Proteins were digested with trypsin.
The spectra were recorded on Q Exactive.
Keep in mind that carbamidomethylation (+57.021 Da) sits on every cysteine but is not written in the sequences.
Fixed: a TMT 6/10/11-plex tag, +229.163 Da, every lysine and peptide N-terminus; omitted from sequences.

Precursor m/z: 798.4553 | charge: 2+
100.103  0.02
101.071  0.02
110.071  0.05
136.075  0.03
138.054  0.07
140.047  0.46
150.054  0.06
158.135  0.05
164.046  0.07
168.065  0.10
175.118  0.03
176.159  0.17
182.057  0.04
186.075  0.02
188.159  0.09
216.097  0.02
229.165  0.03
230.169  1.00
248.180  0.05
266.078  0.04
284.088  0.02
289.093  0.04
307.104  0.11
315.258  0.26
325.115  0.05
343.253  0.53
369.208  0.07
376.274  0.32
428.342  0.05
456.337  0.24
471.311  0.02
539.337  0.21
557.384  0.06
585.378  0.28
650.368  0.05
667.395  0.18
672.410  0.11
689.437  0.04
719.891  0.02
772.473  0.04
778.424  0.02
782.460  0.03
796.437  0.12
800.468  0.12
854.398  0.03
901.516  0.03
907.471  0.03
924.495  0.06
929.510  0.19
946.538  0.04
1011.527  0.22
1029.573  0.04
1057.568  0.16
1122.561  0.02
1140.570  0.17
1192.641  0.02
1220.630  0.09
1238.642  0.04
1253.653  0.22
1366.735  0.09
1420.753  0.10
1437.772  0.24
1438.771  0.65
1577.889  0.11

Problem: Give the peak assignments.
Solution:
376.27	y1 +K
539.34	y2 +Y
667.40	y3 +Q
796.44	y4 +E
924.50	y5 +Q
1011.53	y6 +S
1140.57	y7 +E
1253.65	y8 +L
343.25	b1 +L
456.34	b2 +L
585.38	b3 +E
672.41	b4 +S
800.47	b5 +Q
929.51	b6 +E
1057.57	b7 +Q
1220.63	b8 +Y
650.37	y3-NH3
778.42	y4-H2O
907.47	y5-NH3
1122.56	y7-H2O
782.46	b5-H2O
315.26	a1
428.34	a2
557.38	a3
772.47	a5
901.52	a6
1029.57	a7
1192.64	a8
216.10	int(SQ)
101.07	Q immonium
136.08	Y immonium
230.17	cleaved tag

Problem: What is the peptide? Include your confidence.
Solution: LLESQEQYK [confident, 99%]